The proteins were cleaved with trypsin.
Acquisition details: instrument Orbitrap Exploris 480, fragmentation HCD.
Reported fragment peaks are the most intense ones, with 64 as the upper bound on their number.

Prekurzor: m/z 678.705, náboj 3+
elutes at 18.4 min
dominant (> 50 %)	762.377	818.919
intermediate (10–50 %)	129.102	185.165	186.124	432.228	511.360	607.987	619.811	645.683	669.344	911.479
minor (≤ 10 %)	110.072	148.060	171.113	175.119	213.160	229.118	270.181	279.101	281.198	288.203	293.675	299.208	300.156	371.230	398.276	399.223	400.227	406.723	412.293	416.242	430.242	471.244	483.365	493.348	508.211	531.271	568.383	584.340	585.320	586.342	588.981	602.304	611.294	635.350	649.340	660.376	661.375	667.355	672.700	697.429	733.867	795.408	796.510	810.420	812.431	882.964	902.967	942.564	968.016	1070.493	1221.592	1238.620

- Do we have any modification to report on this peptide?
  The answer is no.

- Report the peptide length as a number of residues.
  Residue count: 19.

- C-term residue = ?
  Arginine (R)

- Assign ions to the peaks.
  762.377: y14^2+, 818.919: y15^2+, 911.479: y17^2+, 186.124: internal-GK, 619.811: y11^2+, 607.987: y17^3+, 669.344: y12^2+, 511.360: b5, 185.165: a2, 645.683: y18^3+, 471.244: y8^2+, 588.981: y16^3+, 733.867: y13^2+, 299.208: internal-LGK, 398.276: b4, 406.723: y7^2+, 213.160: b2, 270.181: b3, 399.223: internal-IGEV, 493.348: b5-18, 611.294: y11-17^2+, 175.119: y1, 882.964: y16^2+, 430.242: y4, 812.431: y7, 672.700: precursor-18^3+, 795.408: y7-17, 229.118: internal-EV, 697.429: b7, 968.016: y18^2+, 586.342: y5, 171.113: internal-LG, 1221.592: y11-17, 483.365: a5, 568.383: b6, 412.293: internal-LGKI, 902.967: y17-17^2+, 300.156: internal-IGE, 1238.620: y11, 293.675: y5^2+

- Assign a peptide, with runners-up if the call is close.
  VLGKIGEVPAEEPERPASR (confidence 99%)